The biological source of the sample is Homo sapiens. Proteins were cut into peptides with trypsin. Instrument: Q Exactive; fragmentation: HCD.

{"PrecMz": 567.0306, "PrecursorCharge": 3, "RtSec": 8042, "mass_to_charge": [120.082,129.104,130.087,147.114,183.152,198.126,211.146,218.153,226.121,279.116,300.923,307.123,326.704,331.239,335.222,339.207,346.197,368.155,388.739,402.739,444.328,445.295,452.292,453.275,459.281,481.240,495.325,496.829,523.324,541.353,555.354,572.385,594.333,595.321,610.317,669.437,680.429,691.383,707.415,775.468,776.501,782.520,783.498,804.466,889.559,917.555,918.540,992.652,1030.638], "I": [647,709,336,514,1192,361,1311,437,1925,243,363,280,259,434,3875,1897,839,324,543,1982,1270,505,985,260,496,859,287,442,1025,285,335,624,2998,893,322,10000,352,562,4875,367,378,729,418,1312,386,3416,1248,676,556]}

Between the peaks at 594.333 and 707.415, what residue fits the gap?
With a residue mass of 113.084, leucine or isoleucine (L/I) matches the gap of 113.082.

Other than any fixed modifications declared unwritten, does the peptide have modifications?
No, none.

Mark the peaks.
y1 +K (147.114) | y2 +A (218.153) | y3 +L (331.239) | y4 +L (444.328) | y5 +Q (572.385) | y6 +P (669.437) | y6++ (335.222) | y7 +L (782.520) | y9 +PL (992.652) | y9++ (496.829) | b4 (481.240) | b5 +L (594.333) | b6 +I (707.415) | b7 +P (804.466) | b7++ (402.739) | b8 +L (917.555) | b8++ (459.281) | b9 +L (1030.638) | y1-H2O (129.104) | y1-NH3 (130.087) | y5-NH3 (555.354) | y6-NH3++ (326.704) | a8 (889.559) | IP-CO internal (183.152) | PQ-CO internal (198.126) | IP internal (211.146) | PQ internal (226.121) | LPQ internal (339.207) | LLPQ internal (452.292)

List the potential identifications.
LTEHLIPLLPQLLAK
How sure: high

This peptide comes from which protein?
Cohesin subunit SA-3 (STAG3, Q9UJ98), residues 576 to 590.